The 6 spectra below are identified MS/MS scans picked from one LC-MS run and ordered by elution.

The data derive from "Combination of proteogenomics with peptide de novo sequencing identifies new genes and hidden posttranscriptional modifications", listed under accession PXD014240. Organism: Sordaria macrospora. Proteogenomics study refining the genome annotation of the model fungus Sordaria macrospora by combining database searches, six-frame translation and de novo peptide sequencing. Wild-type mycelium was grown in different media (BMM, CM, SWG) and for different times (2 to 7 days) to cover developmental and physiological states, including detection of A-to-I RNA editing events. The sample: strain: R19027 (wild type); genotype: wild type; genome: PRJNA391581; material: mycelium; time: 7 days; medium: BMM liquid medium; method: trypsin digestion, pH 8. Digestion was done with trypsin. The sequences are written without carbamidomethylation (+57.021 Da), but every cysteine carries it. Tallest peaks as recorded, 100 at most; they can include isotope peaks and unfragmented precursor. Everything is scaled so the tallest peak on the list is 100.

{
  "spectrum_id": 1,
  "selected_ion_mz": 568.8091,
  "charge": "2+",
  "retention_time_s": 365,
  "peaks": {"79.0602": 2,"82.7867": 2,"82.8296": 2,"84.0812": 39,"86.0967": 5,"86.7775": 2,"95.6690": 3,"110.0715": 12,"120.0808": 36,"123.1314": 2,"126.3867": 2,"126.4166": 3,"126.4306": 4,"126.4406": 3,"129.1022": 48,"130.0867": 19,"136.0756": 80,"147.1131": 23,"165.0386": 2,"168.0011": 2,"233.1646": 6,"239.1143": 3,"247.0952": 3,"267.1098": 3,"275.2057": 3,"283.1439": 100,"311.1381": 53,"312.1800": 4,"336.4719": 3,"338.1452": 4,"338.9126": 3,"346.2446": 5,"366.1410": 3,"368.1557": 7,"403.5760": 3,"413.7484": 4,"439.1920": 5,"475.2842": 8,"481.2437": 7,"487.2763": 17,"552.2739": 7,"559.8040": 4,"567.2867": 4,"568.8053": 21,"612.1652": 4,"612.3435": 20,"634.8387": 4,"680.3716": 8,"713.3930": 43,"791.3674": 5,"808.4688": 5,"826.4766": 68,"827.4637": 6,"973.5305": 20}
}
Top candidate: YFLTHEAKK
Chance of being right: 0.99
Modified residues: none; Taxon: Sordaria macrospora; Neutral mass: 1135.604 Da
Annotation: 84.0812 -> K-17 immonium, 86.0967 -> L/I immonium, 110.0715 -> H immonium, 120.0808 -> F immonium, 129.1022 -> y1-18, 130.0867 -> y1-17, 136.0756 -> Y immonium, 147.1131 -> y1, 239.1143 -> int. TH, 267.1098 -> int. HE, 275.2057 -> y2, 283.1439 -> a2, 311.1381 -> b2, 338.1452 -> int. HEA, 346.2446 -> y3, 368.1557 -> int. THE, 413.7484 -> y7^2, 439.1920 -> int. THEA, 475.2842 -> y4, 487.2763 -> y8^2, 559.8040 -> p-18^2, 568.8053 -> p^2, 612.3435 -> y5, 713.3930 -> y6, 791.3674 -> b6, 808.4688 -> y7-18, 826.4766 -> y7, 973.5305 -> y8

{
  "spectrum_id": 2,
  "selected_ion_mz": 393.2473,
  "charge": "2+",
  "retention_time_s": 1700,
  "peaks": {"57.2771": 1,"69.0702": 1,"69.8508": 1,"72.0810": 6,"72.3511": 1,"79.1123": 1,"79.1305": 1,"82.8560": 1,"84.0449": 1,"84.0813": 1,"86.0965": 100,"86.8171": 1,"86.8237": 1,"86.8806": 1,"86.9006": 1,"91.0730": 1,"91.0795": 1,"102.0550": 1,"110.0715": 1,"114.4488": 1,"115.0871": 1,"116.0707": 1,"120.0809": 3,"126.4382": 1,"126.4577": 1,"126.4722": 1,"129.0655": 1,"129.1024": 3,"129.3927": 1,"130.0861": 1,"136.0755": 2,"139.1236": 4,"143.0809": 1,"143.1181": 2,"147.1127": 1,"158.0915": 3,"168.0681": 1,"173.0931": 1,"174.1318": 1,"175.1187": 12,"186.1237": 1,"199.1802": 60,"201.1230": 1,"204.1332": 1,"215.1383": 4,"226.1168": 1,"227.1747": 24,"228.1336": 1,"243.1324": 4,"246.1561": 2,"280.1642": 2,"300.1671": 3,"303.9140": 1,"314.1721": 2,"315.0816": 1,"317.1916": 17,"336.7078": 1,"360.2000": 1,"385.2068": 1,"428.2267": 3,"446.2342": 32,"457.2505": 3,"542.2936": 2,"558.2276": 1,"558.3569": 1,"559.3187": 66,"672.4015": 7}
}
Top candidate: LLIEAAR
Chance of being right: 0.85
Runners-up: IILEAAR (0.15)
Modified residues: none; Neutral mass: 784.480 Da
Annotation under the best match: 84.0449 -> E-18 immonium, 86.0965 -> L/I immonium, 102.0550 -> E immonium, 115.0871 -> int. AA-28, 143.0809 -> int. AA, 158.0915 -> y1-17, 175.1187 -> y1, 199.1802 -> a2, 215.1383 -> int. IE-28, 227.1747 -> b2, 243.1324 -> int. IE, 246.1561 -> y2, 280.1642 -> y5^2, 300.1671 -> y3-17, 314.1721 -> int. IEA, 317.1916 -> y3, 336.7078 -> y6^2, 385.2068 -> int. IEAA, 428.2267 -> y4-18, 446.2342 -> y4, 542.2936 -> y5-17, 559.3187 -> y5, 672.4015 -> y6

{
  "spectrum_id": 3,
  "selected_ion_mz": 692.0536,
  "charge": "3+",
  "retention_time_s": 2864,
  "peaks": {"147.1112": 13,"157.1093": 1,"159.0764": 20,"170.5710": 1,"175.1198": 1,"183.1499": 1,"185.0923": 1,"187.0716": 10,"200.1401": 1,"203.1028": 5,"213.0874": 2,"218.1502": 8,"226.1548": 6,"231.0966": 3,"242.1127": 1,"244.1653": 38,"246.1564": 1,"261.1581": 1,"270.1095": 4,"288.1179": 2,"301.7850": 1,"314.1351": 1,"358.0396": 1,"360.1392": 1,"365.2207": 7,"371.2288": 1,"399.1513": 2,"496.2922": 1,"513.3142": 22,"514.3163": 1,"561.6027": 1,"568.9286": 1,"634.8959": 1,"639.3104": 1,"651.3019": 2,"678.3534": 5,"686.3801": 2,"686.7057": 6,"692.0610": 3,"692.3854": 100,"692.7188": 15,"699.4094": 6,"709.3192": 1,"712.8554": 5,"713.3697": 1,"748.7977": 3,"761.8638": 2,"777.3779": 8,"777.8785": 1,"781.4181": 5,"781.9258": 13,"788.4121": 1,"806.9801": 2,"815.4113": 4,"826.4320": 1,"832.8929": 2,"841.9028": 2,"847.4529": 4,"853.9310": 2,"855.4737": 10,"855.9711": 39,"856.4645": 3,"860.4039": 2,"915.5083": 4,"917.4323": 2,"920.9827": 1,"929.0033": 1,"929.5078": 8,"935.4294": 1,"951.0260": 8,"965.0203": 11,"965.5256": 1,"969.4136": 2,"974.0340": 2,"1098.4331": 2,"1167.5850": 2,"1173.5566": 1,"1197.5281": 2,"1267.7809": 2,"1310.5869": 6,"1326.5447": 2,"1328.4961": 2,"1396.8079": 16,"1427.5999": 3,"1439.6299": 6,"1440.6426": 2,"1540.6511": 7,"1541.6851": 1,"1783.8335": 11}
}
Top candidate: RKLDARPGLFLEPTDFAK
Chance of being right: 0.90
Modified residues: none; Taxon: Sordaria macrospora; Neutral mass: 2073.139 Da
Annotation: 147.1112 -> y1, 200.1401 -> y2-18, 218.1502 -> y2, 314.1351 -> int. PTD, 365.2207 -> y3, 496.2922 -> b4-17, 513.3142 -> b4, 514.3163 -> b4 M+1, 678.3534 -> y6, 686.3801 -> p-17^3, 781.4181 -> y14^2, 855.4737 -> b15^2, 929.0033 -> b16^2, 951.0260 -> y17-17^2, 1267.7809 -> b11, 1396.8079 -> b12

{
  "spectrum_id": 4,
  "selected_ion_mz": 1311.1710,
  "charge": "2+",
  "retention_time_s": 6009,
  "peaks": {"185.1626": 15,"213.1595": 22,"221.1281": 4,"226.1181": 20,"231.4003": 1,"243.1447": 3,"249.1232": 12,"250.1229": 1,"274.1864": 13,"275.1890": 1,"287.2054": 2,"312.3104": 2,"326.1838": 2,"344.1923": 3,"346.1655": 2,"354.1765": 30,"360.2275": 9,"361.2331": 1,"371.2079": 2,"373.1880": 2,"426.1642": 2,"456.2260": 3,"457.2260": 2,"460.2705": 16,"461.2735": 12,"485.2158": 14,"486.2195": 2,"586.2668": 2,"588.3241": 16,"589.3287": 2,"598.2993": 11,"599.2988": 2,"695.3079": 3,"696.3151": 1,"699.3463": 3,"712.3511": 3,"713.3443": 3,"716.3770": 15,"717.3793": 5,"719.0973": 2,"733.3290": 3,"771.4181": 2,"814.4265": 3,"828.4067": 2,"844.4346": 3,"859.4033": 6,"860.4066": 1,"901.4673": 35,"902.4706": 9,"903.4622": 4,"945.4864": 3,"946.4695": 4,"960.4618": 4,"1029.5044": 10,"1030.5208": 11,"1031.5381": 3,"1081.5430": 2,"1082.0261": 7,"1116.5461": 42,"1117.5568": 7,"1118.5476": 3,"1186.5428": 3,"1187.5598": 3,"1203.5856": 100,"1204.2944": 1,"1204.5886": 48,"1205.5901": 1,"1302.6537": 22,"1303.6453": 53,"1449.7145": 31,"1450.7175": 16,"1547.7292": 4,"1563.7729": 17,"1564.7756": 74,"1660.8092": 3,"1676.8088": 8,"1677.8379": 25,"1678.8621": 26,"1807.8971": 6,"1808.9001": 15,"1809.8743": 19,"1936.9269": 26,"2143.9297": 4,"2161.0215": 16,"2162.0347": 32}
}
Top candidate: LVFTPQQMLNFVSSQGQQQWVR
Chance of being right: 0.99
Modified residues: none; Taxon: Sordaria macrospora; Neutral mass: 2620.327 Da
Annotation: 185.1626 -> a2, 213.1595 -> b2, 221.1281 -> int. FT-28, 226.1181 -> int. PQ, 249.1232 -> int. FT, 274.1864 -> y2, 275.1890 -> y2 M+1, 354.1765 -> int. PQQ, 360.2275 -> b3, 361.2331 -> b3 M+1, 373.1880 -> int. QML, 460.2705 -> y3, 485.2158 -> int. PQQM, 486.2195 -> int. PQQM M+1, 588.3241 -> y4, 589.3287 -> y4 M+1, 598.2993 -> int. PQQML, 599.2988 -> int. PQQML M+1, 699.3463 -> y5-17, 716.3770 -> y5, 717.3793 -> y5 M+1, 844.4346 -> y6, 901.4673 -> y7, 902.4706 -> y7 M+1, 945.4864 -> b8, 1029.5044 -> y8, 1116.5461 -> y9, 1117.5568 -> y9 M+1, 1186.5428 -> y10-17, 1203.5856 -> y10, 1204.5886 -> y10 M+1, 1205.5901 -> y10 M+2, 1302.6537 -> y11, 1449.7145 -> y12, 1450.7175 -> y12 M+1, 1563.7729 -> y13, 1807.8971 -> y15, 2161.0215 -> y18, 2162.0347 -> b19

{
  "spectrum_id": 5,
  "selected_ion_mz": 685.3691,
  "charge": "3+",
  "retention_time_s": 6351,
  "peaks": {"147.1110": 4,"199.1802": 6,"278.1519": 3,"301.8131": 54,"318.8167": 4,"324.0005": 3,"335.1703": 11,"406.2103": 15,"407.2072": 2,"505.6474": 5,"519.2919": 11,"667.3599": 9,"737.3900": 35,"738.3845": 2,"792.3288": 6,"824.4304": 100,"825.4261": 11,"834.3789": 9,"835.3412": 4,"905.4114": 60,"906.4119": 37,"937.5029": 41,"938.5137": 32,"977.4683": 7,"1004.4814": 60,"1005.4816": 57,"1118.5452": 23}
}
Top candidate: LSHYAFDAVLLSAFLAGMK
Chance of being right: 0.90
Modified residues: none; Taxon: Sordaria macrospora; Neutral mass: 2053.085 Da
Annotation: 147.1110 -> y1, 278.1519 -> y2, 335.1703 -> y3, 406.2103 -> y4, 519.2919 -> y5, 737.3900 -> y7, 824.4304 -> y8, 825.4261 -> y8 M+1, 834.3789 -> b7, 905.4114 -> b8, 906.4119 -> b8 M+1, 937.5029 -> y9, 938.5137 -> y9 M+1, 1004.4814 -> b9, 1005.4816 -> b9 M+1

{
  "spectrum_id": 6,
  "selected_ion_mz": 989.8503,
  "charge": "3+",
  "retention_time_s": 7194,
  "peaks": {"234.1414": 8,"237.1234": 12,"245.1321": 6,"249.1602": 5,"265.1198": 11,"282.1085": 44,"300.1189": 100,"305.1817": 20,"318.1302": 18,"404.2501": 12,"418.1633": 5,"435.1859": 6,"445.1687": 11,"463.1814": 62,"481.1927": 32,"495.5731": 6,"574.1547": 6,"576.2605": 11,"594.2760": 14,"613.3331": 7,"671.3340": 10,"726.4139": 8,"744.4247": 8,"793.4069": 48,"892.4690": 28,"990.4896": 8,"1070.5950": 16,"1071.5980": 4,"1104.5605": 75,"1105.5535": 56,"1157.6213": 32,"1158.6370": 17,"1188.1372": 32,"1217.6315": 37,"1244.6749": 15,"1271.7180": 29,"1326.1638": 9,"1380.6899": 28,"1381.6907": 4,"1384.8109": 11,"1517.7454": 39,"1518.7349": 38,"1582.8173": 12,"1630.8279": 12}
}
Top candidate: DTTYIISPFLSVLHYIPDVPYEVASK
Chance of being right: 0.99
Modified residues: none; Taxon: Sordaria macrospora; Neutral mass: 2966.529 Da
Annotation: 234.1414 -> y2, 237.1234 -> int. TY-28, 265.1198 -> int. TY, 300.1189 -> b3-18, 305.1817 -> y3, 318.1302 -> b3, 404.2501 -> y4, 463.1814 -> b4-18, 481.1927 -> b4, 576.2605 -> b5-18, 594.2760 -> b5, 793.4069 -> y7, 892.4690 -> y8, 1104.5605 -> y10, 1217.6315 -> y11, 1380.6899 -> y12, 1381.6907 -> y12 M+1, 1517.7454 -> y13, 1630.8279 -> y14